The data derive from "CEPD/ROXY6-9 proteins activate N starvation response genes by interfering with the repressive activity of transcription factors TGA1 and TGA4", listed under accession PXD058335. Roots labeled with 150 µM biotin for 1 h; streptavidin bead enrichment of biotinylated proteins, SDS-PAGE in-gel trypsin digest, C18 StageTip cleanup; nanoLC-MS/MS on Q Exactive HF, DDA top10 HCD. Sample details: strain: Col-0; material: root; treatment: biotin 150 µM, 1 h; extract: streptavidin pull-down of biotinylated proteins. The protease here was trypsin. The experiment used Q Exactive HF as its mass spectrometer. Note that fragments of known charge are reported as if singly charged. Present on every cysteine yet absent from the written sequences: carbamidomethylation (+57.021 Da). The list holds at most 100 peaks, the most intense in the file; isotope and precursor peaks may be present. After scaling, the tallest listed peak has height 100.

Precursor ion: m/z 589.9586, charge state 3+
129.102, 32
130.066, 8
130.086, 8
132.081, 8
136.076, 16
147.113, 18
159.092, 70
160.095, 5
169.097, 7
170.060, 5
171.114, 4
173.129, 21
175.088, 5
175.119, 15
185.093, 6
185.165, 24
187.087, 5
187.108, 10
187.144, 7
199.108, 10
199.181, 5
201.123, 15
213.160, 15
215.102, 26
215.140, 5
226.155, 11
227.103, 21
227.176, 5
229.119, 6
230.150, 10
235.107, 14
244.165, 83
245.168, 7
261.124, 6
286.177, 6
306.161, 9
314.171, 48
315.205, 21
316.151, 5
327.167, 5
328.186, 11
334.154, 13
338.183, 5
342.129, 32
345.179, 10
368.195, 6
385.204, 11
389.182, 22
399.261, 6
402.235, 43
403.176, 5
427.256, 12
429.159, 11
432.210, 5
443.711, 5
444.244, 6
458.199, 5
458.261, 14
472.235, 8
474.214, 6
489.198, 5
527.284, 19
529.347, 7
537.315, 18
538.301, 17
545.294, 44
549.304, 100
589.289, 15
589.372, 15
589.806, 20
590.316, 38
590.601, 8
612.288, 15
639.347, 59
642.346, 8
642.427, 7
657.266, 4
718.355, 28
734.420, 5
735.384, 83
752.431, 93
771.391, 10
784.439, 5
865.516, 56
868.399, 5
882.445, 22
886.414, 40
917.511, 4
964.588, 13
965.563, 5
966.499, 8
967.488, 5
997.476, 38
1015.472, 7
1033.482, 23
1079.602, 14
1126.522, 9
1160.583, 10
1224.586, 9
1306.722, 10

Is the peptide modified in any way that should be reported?
No reportable modification.

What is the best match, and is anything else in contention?
- TKDLSPEDFWFSAPK - confident, 99%

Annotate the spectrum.
147.113 -> y1 +K, 244.165 -> y2 +P, 315.205 -> y3 +A, 402.235 -> y4 +S, 549.304 -> y5 +F, 735.384 -> y6 +W, 368.195 -> y6(2+), 882.445 -> y7 +F, 997.476 -> y8 +D, 1126.522 -> y9 +E, 612.288 -> y10(2+) +P, 230.150 -> b2 +TK, 345.179 -> b3 +D, 458.261 -> b4 +L, 545.294 -> b5 +S, 642.346 -> b6 +P, 771.391 -> b7 +E, 886.414 -> b8 +D, 443.711 -> b8(2+), 1033.482 -> b9 +F, 129.102 -> y1-H2O, 130.086 -> y1-NH3, 226.155 -> y2-H2O, 385.204 -> y4-NH3, 718.355 -> y6-NH3, 327.167 -> b3-H2O, 527.284 -> b5-H2O, 868.399 -> b8-H2O, 1015.472 -> b9-H2O, 169.097 -> internal AP, 173.129 -> internal LS-CO, 185.093 -> internal SP, 199.108 -> internal PE-CO, 201.123 -> internal LS, 227.103 -> internal PE, 229.119 -> internal DL, 235.107 -> internal FS, 306.161 -> internal FW-CO, 316.151 -> internal DLS, 334.154 -> internal FW, 342.129 -> internal PED, 429.159 -> internal SPED, 444.244 -> internal KDLS, 489.198 -> internal PEDF, 159.092 -> Imm-W, 160.095 -> Imm-W iso1, 245.168 -> y2 iso1

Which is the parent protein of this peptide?
Phosphatidylinositol 3,4,5-trisphosphate 3-phosphatase and protein-tyrosine-phosphatase PTEN2A (PTEN2A, Q9LT75), residues 370 to 384; the same sequence is also encoded elsewhere (other genes: 1).